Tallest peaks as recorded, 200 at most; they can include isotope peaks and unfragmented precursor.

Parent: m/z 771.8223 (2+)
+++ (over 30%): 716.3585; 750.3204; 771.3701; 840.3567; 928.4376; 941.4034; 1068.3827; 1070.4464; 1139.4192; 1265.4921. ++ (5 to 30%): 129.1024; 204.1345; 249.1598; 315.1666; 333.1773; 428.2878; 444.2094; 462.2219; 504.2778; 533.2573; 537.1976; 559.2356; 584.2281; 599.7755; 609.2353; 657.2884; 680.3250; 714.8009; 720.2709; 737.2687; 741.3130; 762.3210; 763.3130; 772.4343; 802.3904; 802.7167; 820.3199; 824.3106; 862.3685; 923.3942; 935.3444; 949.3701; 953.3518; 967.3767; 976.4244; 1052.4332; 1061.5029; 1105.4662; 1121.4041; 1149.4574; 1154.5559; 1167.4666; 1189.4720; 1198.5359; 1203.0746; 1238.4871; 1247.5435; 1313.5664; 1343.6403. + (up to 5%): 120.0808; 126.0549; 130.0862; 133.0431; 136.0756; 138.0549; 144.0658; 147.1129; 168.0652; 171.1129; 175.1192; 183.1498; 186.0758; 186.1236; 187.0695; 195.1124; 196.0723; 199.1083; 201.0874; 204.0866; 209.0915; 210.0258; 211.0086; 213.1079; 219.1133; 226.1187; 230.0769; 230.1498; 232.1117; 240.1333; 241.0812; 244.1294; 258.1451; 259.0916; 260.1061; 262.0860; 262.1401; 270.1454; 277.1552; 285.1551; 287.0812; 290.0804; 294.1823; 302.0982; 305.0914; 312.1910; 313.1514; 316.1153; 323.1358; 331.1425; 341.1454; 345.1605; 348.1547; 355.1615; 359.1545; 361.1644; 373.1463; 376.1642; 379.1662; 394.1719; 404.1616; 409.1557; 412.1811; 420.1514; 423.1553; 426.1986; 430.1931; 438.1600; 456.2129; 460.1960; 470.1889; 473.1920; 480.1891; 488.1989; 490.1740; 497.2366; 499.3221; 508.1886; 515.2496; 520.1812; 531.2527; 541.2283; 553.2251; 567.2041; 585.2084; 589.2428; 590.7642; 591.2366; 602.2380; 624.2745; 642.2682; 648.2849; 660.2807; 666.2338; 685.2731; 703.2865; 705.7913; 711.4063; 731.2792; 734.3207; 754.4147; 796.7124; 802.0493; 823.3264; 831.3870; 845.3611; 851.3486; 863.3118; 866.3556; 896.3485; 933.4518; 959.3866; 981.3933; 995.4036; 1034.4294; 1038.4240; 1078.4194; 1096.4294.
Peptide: (+43.01)-ADDKETC(+57.02)FAEEGK
Posterior probability: 90%
Monoisotopic mass: 1541.6304 Da; Precursor error: -0.2 ppm; Cleavages seen: 12 of 12; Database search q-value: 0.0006; Source protein: Albumin (ALB, P02768); Protein's organism: Homo sapiens
What each peak is: 1070.4464 -> y9, 941.4034 -> y8, 840.3567 -> y7, 1052.4332 -> y9-H2O, 657.2884 -> y11(2+), 1198.5359 -> y10, 680.3250 -> y6, 599.7755 -> y10(2+), 533.2573 -> y5, 763.3130 -> precursor-NH3(2+), 462.2219 -> y4, 714.8009 -> y12(2+), 315.1666 -> y3-H2O, 1313.5664 -> y11, 923.3942 -> y8-H2O, 204.1345 -> y2, 333.1773 -> y3, 129.1024 -> y1-H2O, 584.2281 -> b5-H2O, 444.2094 -> y4-H2O, 602.2380 -> b5, 823.3264 -> y7-NH3, 703.2865 -> b6, 423.1553 -> b7-H2O(2+), 648.2849 -> y11-H2O(2+), 705.7913 -> y12-H2O(2+), 685.2731 -> b6-H2O, 480.1891 -> internal TC(+57.02)FA, 508.1886 -> internal C(+57.02)FAE, 147.1129 -> y1, 133.0431 -> Imm-C(cam), 186.1236 -> y2-H2O, 409.1557 -> internal TC(+57.02)F, 515.2496 -> y5-H2O, 488.1989 -> internal DDKE, 130.0862 -> y1-NH3, 359.1545 -> internal DDK, 590.7642 -> y10-H2O(2+), 230.0769 -> b2, 348.1547 -> internal FAE, 316.1153 -> internal EEG, 120.0808 -> Imm-F

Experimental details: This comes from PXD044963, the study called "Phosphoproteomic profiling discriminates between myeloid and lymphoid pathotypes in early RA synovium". The sample was obtained from Homo sapiens. Sample conditions: material: synovial tissue biopsy; clinical group: rheumatoid arthritis, lymphoid pathotype; treatment: none (treatment-naive); extract: total proteome. Digested with trypsin. Instrument for these spectra: Q Exactive.